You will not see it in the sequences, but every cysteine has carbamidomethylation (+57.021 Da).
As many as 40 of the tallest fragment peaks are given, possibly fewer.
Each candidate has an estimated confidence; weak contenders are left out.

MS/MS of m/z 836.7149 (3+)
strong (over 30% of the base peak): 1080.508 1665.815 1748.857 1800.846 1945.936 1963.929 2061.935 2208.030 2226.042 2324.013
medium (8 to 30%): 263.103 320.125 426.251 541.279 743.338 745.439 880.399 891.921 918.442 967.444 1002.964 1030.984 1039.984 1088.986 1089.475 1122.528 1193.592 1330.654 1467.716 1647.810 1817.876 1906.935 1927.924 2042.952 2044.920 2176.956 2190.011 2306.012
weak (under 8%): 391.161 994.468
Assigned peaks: 426.251 y(4), 541.279 y(5), 743.338 y(7), 880.399 y(8), 1080.508 y(10), 1193.592 y(11), 1330.654 y(12), 1467.716 y(13), 1665.815 y(15), 967.444 y(17)^2+, 1002.964 y(18)^2+, 2061.935 y(19), 2176.956 y(20), 1088.986 y(20)^2+, 2324.013 y(21), 1647.810 y(15)-H2O, 1748.857 y(16)-H3PO4, 918.442 y(17)-H3PO4^2+, 1906.935 y(18)-H3PO4, 1963.929 y(19)-H3PO4, 2044.920 y(19)-NH3, 1039.984 y(20)-H3PO4^2+, 2226.042 y(21)-H3PO4, 2306.012 y(21)-H2O, 263.103 int. FD, 320.125 int. FDG, 391.161 int. FDGA
Interpretation: AIFDGAST[Phospho]PTHHLSLHSDDSSTK[Label:2H(4)]
How sure: probable, 85%
Could also be: AIFDGAS[Phospho]TPTHHLSLHSDDSSTK[Label:2H(4)] (outside chance, 10%)
The doubt is over which residue is modified.
PTMs: phosphorylation on T8 and a SILAC label on K23
Molecular formula: C103H155[2H]4N30O41P
Calculated monoisotopic mass: 2507.1268 Da
Error: -1.6 ppm
Cleavages seen: 14 of 22
Order not fixed by the main ion series: A1-I2, S7-T8, P9-T10, S14-L15, S17-D18, S20-K23

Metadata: The sample derives from Homo sapiens. Proteolytic enzyme: trypsin. The instrument was Q Exactive HF-X. Processing: isotope clusters collapsed and converted to charge 1; other peaks left as measured.